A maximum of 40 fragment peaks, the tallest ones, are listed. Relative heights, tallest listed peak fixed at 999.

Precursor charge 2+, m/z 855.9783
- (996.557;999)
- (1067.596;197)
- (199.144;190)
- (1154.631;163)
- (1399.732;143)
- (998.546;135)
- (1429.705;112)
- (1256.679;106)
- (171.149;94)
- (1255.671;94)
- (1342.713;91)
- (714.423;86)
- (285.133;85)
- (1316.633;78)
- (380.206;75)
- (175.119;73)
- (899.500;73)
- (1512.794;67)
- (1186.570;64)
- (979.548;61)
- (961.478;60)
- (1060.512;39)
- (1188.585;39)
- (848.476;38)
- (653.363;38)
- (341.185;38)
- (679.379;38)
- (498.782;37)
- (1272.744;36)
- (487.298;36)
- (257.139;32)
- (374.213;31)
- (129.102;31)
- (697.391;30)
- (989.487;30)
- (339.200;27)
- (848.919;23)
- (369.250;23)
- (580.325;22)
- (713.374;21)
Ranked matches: {"VVIGSTSAPGQGGILAQR": "near certain, 99%"}
PTMs: none; Molecular formula: C73H127N23O24; Mass error: -0.2 ppm; Species: Homo sapiens; Precursor neutral mass: 1709.942 Da; Order not fixed by the main ion series: G10-Q11, G12-I14, A16-Q17
Peak labels:
a2	171.149
y1	175.119
b2	199.144
b4	369.250
y3	374.213
y4	487.298
y10++	498.782
b8-H2O	697.391
y7	714.423
y9	899.500
y10-NH3	979.548
y10	996.557
y11	1067.596
y12	1154.631
y13	1255.671
y13 isotope	1256.679
y14	1342.713
y15	1399.732
y16	1512.794

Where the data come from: In terms of species, the sample is from Homo sapiens. Experimental condition: run type: fraction series; strain: Hep3B; material: cells; health: hepatocellular carcinoma; method: Q Exactive, data-dependent LC-MS/MS; fraction: fraction 12. Ions fragmented via HCD.